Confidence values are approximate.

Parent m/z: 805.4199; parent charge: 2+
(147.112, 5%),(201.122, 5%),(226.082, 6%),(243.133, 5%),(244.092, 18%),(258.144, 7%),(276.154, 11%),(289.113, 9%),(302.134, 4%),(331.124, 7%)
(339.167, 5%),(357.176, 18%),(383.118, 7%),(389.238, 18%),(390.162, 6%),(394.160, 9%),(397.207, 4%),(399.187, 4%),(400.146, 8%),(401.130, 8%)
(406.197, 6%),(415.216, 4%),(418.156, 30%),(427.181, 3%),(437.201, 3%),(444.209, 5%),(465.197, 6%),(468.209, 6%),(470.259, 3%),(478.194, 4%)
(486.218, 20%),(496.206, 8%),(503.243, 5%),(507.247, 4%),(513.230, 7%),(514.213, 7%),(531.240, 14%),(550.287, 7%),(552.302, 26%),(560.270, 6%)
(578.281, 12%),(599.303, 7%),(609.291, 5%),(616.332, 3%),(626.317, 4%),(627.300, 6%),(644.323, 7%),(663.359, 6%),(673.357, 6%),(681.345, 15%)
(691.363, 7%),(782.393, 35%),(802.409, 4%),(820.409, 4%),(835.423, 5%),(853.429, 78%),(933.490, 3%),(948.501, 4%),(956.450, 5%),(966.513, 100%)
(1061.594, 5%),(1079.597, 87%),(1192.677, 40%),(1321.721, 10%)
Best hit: SSNELLLATEYLEK (prob. 99%)
Chemical formula: C71H116N16O26 | Theoretical neutral mass: 1608.8247 Da | Precursor mass error: +0.4 ppm | Order taken from the database: S1-N3
Assignments: 147.112 = y(1)+ | 226.082 = int(NE-H2O) | 243.133 = int(EL) | 244.092 = int(NE) | 258.144 = y(2)-H2O+ | 276.154 = y(2)+ | 289.113 = b(3)+ | 302.134 = int(ATE) | 331.124 = int(SNE) | 339.167 = int(NEL-H2O) | 357.176 = int(NEL) | 389.238 = y(3)+ | 390.162 = a(4)+ | 394.160 = int(TEY) | 400.146 = b(4)-H2O+ | 401.130 = b(4)-NH3+ | 406.197 = int(EYL) | 415.216 = int(LATE) | 418.156 = b(4)+ | 444.209 = int(SNEL) | 465.197 = int(ATEY) | 470.259 = int(NELL) | 503.243 = a(5)+ | 507.247 = int(TEYL) | 513.230 = b(5)-H2O+ | 514.213 = b(5)-NH3+ | 531.240 = b(5)+ | 552.302 = y(4)+ | 616.332 = a(6)+ | 626.317 = b(6)-H2O+ | 627.300 = b(6)-NH3+ | 644.323 = b(6)+ | 681.345 = y(5)+ | 782.393 = y(6)+ | 835.423 = y(7)-H2O+ | 853.429 = y(7)+ | 948.501 = y(8)-H2O+ | 966.513 = y(8)+ | 1061.594 = y(9)-H2O+ | 1079.597 = y(9)+ | 1192.677 = y(10)+ | 1321.721 = y(11)+

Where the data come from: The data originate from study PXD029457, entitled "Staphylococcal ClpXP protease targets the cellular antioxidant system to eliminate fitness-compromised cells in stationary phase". Sample species: Staphylococcus aureus. enzyme=trypsin. Instrument | Orbitrap Fusion Lumos.